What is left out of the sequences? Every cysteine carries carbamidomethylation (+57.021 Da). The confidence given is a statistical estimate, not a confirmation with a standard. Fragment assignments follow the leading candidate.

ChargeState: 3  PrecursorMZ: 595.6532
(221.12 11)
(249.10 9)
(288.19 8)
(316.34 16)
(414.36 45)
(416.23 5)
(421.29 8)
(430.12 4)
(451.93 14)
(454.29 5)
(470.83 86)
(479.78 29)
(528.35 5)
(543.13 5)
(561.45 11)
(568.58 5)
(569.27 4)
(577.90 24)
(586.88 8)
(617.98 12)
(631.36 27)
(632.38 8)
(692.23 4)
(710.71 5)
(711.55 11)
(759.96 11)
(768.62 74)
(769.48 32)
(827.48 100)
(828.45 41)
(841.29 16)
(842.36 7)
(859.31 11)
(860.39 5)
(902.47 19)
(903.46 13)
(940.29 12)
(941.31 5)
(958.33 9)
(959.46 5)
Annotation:
827.48	y7
470.83	b9-18^2
768.62	y14^2
414.36	y7^2
828.45	y7 13C
479.78	b9^2
631.36	y5
577.90	b11^2
316.34	y5^2
841.29	b8-18
859.31	b8
221.12	a2
759.96	y14-18^2
958.33	b9
249.10	b2
632.38	y5 13C
421.29	y3
959.46	b9 13C
543.13	b4
860.39	b8 13C
528.35	b10^2
430.12	b8^2
Potential peptides:
1) TFYMSAGTVPVPIVFR (99%)
Modifications: none
Molecular formula: C85H129N19O21S
Calculated mass: 1783.9331 Da
Mass error: +2.6 ppm
Intensity explained: 75%
Bonds covered: 7 of 15
Observed mass: 1783.938 Da
Residues whose order the peaks leave open: T1-F2, Y3-M4, S5-T8, P12-I13, V14-R16

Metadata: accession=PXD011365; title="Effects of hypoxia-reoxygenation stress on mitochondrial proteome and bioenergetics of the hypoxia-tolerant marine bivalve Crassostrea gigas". Sample species: Magallana gigas. Conditions of this sample: material: gill mitochondria; extract: phosphoprotein-enriched mitochondrial proteins. enzyme=trypsin. Expect fragment mass errors of up to 0.5 m/z.